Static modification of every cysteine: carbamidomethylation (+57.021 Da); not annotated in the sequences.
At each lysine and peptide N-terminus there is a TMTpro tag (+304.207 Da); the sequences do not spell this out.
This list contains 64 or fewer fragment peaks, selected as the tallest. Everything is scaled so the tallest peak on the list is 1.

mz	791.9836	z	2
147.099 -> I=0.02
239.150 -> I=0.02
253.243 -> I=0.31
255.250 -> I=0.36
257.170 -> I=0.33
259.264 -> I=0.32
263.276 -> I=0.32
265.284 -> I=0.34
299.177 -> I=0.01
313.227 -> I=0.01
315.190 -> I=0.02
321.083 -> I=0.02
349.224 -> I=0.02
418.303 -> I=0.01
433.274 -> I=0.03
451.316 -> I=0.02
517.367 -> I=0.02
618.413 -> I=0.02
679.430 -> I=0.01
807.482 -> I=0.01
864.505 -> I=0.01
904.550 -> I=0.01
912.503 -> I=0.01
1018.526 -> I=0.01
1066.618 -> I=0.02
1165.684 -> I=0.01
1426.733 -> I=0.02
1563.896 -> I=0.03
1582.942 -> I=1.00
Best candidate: LVTTGQEVK
Posterior probability: 90%
Modified residues: only the fixed ones
Chemical formula: C58[13C]14H125N13[15N]4O21
Calculated monoisotopic mass: 1581.9587 Da
Precursor error: -3.8 ppm
Backbone bonds with an ion: 7 of 8
Termini: one end was not made by the enzyme
Residues whose order the peaks leave open: E7-V8
Fragment assignments: 418.303 b1; 451.316 y1; 517.367 b2; 618.413 b3; 679.430 y3; 807.482 y4; 864.505 y5; 904.550 b6; 1066.618 y7; 1165.684 y8

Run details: Sample species: Cricetulus griseus. Recorded for this sample: run type: fraction series; strain: CHO-K1 GS; material: cells; extract: tryptic peptides, high pH reversed-phase fraction; fraction: fraction 3. Enzyme used for proteolysis: trypsin. MS instrument: timsTOF Pro.